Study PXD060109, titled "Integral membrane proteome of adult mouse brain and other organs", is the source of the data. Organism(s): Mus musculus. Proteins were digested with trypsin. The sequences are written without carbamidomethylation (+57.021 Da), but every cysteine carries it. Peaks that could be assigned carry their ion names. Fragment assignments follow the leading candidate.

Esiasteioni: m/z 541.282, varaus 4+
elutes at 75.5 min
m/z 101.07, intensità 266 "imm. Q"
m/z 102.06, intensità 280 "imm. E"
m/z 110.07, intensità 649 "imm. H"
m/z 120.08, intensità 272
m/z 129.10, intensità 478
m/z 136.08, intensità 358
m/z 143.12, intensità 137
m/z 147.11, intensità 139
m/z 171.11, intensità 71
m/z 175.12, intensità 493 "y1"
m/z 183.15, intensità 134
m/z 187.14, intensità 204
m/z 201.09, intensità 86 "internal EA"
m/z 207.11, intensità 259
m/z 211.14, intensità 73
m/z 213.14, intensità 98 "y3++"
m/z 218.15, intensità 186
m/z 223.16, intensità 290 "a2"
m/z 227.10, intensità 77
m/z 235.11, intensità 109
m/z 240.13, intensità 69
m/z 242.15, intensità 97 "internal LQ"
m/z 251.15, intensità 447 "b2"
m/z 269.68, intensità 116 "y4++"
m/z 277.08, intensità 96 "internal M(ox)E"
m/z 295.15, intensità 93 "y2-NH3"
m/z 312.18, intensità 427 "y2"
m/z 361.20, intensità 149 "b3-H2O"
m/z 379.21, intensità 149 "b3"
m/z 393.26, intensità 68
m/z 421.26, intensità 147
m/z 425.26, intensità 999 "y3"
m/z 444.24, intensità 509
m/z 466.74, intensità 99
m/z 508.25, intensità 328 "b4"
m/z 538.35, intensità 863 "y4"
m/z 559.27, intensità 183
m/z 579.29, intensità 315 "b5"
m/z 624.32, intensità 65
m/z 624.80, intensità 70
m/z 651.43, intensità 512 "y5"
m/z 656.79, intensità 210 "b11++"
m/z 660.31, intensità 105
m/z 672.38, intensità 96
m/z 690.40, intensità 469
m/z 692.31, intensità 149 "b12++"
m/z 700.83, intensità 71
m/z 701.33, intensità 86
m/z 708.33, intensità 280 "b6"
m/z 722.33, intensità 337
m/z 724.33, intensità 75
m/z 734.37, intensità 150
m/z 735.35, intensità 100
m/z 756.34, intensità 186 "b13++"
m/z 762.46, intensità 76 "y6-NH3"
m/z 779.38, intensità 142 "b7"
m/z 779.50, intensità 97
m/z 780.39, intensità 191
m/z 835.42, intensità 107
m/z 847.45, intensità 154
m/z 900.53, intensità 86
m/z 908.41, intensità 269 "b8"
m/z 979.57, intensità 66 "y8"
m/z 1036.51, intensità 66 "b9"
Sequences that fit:
1) HLQEAEAEKM(ox)EAQLLLHR	confident, 99%
Modifications: oxidation on M10
Formula: C92H152N28O30S
Backbone bonds with an ion: 16 of 17
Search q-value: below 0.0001
Protein's organism: Mus musculus
Order not fixed by the main ion series: H1-L2
Apparently also in the isolation window: AVLHPTAPLYDPEAK/3 at m/z 541.29, with 147.11 y1, 171.11 b2, 218.15 y2, 421.26 b4, 444.24 y4, 559.27 y5, 690.40 b7, 722.33 y6, 835.42 y7, 900.53 b9